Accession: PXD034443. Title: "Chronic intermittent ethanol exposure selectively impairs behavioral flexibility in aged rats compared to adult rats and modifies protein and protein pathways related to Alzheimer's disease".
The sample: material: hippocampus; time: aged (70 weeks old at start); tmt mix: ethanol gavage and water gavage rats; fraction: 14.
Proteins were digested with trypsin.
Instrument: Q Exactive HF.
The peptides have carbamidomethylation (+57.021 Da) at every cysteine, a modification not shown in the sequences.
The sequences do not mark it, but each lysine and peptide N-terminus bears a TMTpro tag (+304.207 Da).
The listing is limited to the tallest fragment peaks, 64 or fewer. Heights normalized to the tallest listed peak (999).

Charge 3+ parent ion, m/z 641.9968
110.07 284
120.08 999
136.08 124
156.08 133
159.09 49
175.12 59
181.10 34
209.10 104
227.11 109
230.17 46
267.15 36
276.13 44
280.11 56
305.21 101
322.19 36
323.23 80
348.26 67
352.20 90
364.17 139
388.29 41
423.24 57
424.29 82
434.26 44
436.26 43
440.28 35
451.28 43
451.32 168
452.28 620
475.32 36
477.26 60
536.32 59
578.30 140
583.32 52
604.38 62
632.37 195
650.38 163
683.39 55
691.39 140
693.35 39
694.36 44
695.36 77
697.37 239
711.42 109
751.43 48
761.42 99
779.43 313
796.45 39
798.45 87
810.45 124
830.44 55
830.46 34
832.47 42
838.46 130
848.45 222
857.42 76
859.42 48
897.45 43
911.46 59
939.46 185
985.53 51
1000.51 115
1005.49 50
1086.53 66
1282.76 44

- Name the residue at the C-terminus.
  H, that is, histidine.

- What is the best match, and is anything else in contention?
  FPTECFFLTLHAH - 0.99

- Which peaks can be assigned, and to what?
  156.08: y1
227.11: y2
364.17: y3
477.26: y4
578.30: y5
691.39: y6
838.46: y7
985.53: y8
452.28: b1
650.38: b3
779.43: b4
939.46: b5
1086.53: b6
209.10: y2-H2O
632.37: b3-H2O
761.42: b4-H2O
424.29: a1
751.43: a4
911.46: a5
322.19: internal LHA
352.20: internal TLH
423.24: internal TLHA
110.07: Imm-H
120.08: Imm-F
305.21: intact tag

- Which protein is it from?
  Ubiquitin conjugation factor E4 (Ube4b, A0A8I6GAW9), residues 839 to 851; it is shared, with other genes numbering 1.

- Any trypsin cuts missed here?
  No missed sites.

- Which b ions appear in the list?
  b1, b3, b4, b5 and b6.